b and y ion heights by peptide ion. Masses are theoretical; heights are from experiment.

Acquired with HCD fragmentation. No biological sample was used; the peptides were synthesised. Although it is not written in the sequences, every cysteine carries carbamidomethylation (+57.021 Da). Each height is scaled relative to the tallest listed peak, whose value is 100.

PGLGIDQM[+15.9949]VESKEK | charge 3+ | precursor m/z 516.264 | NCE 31
147.113 Th / 39 "y1"
155.081 Th / 65 "b2"
246.145 Th / 2 "y4 2+"
268.166 Th / 24 "b3"
276.155 Th / 22 "y2"
310.666 Th / 6 "y5 2+"
325.187 Th / 34 "b4"
360.200 Th / 13 "y6 2+"
404.250 Th / 12 "y3"
433.718 Th / 11 "y7 2+"
438.271 Th / 41 "b5"
491.282 Th / 61 "y4"
497.747 Th / 14 "y8 2+"
553.298 Th / 60 "b6"
555.261 Th / 30 "y9 2+"
611.803 Th / 10 "y10 2+"
620.325 Th / 100 "y5"
636.319 Th / 2 "b12 2+"
640.314 Th / 47 "y11 2+"
681.357 Th / 46 "b7"
696.856 Th / 31 "y12 2+"
700.840 Th / 5 "b13 2+"
719.393 Th / 84 "y6"
725.366 Th / 60 "y13 2+"
828.392 Th / 16 "b8"
866.429 Th / 20 "y7"
927.460 Th / 5 "b9"
1109.514 Th / 14 "y9"
1279.620 Th / 4 "y11"

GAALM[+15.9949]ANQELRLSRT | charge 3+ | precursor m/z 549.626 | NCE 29
120.066 Th / 1 "y1"
129.066 Th / 10 "b2"
200.103 Th / 24 "b3"
313.187 Th / 4 "b4"
373.238 Th / 4 "y6 2+"
437.759 Th / 2 "y7 2+"
460.222 Th / 2 "b5"
501.788 Th / 4 "y8 2+"
558.810 Th / 17 "y9 2+"
594.328 Th / 68 "y10 2+"
667.846 Th / 100 "y11 2+"
724.388 Th / 31 "y12 2+"
759.906 Th / 17 "y13 2+"

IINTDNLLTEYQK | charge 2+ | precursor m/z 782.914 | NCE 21
147.113 Th / 13 "y1"
227.175 Th / 62 "b2"
275.171 Th / 13 "y2"
341.218 Th / 27 "b3"
438.235 Th / 30 "y3"
442.266 Th / 10 "b4"
557.293 Th / 14 "b5"
567.277 Th / 23 "y4"
612.809 Th / 2 "y10 2+"
668.325 Th / 54 "y5"
669.830 Th / 49 "y11 2+"
671.336 Th / 10 "b6"
726.372 Th / 19 "y12 2+"
781.409 Th / 47 "y6"
784.420 Th / 18 "b7"
894.493 Th / 13 "y7"
897.504 Th / 11 "b8"
998.552 Th / 6 "b9"
1008.536 Th / 23 "y8"
1123.563 Th / 30 "y9"
1127.594 Th / 6 "b10"
1224.611 Th / 34 "y10"
1290.658 Th / 3 "b11"
1338.654 Th / 100 "y11"
1418.716 Th / 5 "b12"
1451.738 Th / 4 "y12"

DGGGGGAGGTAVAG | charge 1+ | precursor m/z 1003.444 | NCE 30
147.076 Th / 7 "y2"
246.145 Th / 7 "y3"
287.099 Th / 10 "b4"
401.142 Th / 24 "b6"
472.179 Th / 97 "b7"
529.200 Th / 45 "b8"
532.273 Th / 10 "y7"
586.222 Th / 38 "b9"
687.269 Th / 66 "b10"
758.306 Th / 100 "b11"
857.375 Th / 62 "b12"
928.412 Th / 24 "b13"

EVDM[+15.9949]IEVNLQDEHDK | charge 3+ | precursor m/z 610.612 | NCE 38
147.113 Th / 42 "y1"
229.118 Th / 21 "b2"
262.140 Th / 40 "y2"
344.145 Th / 7 "b3"
399.199 Th / 100 "y3"
491.181 Th / 10 "b4"
528.241 Th / 61 "y4"
604.265 Th / 8 "b5"
643.268 Th / 84 "y5"
771.327 Th / 68 "y6"
884.411 Th / 45 "y7"
998.454 Th / 67 "y8"
1097.522 Th / 31 "y9"
1226.565 Th / 8 "y10"

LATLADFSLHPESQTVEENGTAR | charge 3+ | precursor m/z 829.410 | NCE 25
185.128 Th / 24 "b2"
286.176 Th / 26 "b3"
399.260 Th / 5 "b4"
404.225 Th / 2 "y4"
470.297 Th / 4 "b5"
518.268 Th / 5 "y5"
585.324 Th / 2 "b6"
647.311 Th / 6 "y6"
709.331 Th / 11 "y13 2+"
776.353 Th / 17 "y7"
777.861 Th / 10 "y14 2+"
806.404 Th / 1 "b15 2+"
834.403 Th / 4 "y15 2+"
875.422 Th / 7 "y8"
877.919 Th / 13 "y16 2+"
951.453 Th / 23 "y17 2+"
976.469 Th / 6 "y9"
1008.966 Th / 57 "y18 2+"
1044.485 Th / 100 "y19 2+"
1069.568 Th / 2 "b10"
1101.027 Th / 32 "y20 2+"
1104.528 Th / 1 "y10"
1151.551 Th / 45 "y21 2+"
1187.069 Th / 10 "y22 2+"
1191.560 Th / 2 "y11"
1417.655 Th / 19 "y13"
1554.714 Th / 2 "y14"